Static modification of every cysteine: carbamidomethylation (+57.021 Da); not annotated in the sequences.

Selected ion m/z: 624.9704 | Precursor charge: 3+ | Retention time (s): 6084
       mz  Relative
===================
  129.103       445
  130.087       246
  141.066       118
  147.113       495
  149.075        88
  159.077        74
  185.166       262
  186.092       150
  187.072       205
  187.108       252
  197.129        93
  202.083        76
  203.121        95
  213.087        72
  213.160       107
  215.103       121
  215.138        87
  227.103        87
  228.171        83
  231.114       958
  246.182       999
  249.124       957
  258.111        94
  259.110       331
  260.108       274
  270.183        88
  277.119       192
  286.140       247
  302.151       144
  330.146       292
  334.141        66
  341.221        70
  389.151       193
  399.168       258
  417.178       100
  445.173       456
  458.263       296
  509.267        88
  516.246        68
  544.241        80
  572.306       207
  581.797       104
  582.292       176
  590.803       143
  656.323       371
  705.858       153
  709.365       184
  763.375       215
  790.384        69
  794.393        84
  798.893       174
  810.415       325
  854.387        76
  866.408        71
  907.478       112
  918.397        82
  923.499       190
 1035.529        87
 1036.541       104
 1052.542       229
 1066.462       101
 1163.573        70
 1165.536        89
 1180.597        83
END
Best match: EFADVMQEITHNPDVK [high, 99%]
Modifications: none
Chemical formula: C81H125N21O28S
Calculated mass: 1871.8724 Da
Explained intensity: 72%
Bonds covered: 13 of 15
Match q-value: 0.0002
Measured neutral mass: 1871.889 Da
Fragment matches: 246.18 y2+ | 249.12 a2+ | 147.11 y1+ | 445.17 b4-H2O+ | 129.10 y1-H2O+ | 656.32 y11++ | 259.11 b2-H2O+ | 810.42 y7+ | 458.26 y4+ | 330.15 b3-H2O+ | 260.11 int MQ | 187.11 int DV-CO | 286.14 int ADV | 130.09 y1-NH3+ | 1052.54 y9+ | 763.38 y13++ | 572.31 y5+ | 187.07 int AD | 389.15 int MQE | 277.12 b2+ | 923.50 y8+ | 709.37 y6+ | 582.29 y10-NH3++ | 798.89 y14++ | 705.86 y12++ | 590.80 y10++ | 215.10 int DV | 581.80 y10-H2O++ | 258.11 int QE | 197.13 int IT-H2O | 215.14 int IT | 228.17 y2-H2O+ | 1180.60 y10+ | 544.24 b5-H2O+ | 159.08 int AD-CO | 213.09 int PD | 1163.57 y10-NH3+ | 790.38 y14-NH3++ | 334.14 int FAD

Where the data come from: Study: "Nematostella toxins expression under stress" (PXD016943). Organism: Nematostella vectensis. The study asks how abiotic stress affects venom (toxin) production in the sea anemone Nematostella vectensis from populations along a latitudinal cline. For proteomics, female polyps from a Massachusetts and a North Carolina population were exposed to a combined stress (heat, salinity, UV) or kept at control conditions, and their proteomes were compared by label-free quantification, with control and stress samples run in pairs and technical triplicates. Sample details: material: whole polyps (3 females pooled); strain: North Carolina population; treatment: control (20 °C, normal conditions). Proteins were digested with trypsin. Recorded with HCD fragmentation (instrument: Q Exactive).